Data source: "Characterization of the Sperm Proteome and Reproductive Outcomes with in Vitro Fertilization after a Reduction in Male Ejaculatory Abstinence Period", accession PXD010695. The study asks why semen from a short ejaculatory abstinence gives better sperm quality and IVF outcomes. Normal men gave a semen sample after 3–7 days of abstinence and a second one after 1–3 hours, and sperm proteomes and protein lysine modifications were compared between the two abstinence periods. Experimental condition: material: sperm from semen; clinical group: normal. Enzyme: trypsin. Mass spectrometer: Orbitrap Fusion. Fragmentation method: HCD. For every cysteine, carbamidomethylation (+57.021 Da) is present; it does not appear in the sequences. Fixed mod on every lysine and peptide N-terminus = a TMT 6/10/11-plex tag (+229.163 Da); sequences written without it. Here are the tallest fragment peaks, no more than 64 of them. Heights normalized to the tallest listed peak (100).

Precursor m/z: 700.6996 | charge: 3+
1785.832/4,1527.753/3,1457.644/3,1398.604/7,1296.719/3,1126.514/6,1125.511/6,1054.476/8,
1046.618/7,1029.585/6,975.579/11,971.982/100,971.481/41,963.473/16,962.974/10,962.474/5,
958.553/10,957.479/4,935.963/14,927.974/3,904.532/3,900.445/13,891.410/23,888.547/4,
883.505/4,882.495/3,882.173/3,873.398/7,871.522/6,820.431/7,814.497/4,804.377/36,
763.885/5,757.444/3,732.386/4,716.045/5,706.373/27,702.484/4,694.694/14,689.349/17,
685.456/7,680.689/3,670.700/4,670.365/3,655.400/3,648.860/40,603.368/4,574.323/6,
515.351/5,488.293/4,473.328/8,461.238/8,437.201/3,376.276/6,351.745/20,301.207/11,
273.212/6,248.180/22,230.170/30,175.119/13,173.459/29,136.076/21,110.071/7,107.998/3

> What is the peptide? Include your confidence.
ACLDDSYASGEGLKR
Confidence in the match: very strong
Lower-ranked matches: none in contention

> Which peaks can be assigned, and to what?
y10++	648.860
b5	804.377
cleaved tag	230.170
y11++	706.373
b6	891.410
immonium Y	136.076
y4++	351.745
b4	689.349
prec-H2O+++	694.694
y14++	900.445
y1	175.119
b1	301.207
y7	975.579
y7-NH3	958.553
b7	1054.476
b2	461.238
y8	1046.618
y13++	820.431
b11	1398.604
b6-H2O	873.398
y4-NH3	685.456
b8 isotope	1126.514
b8	1125.511
b3	574.323
a1	273.212
y8-NH3	1029.585
y6-NH3	871.522
y2-NH3	515.351
y12++	763.885
y6	888.547
y4	702.484
y7++	488.293
y5-NH3	814.497
y10	1296.719

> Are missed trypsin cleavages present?
The chain stayed uncut after K14, which makes 1.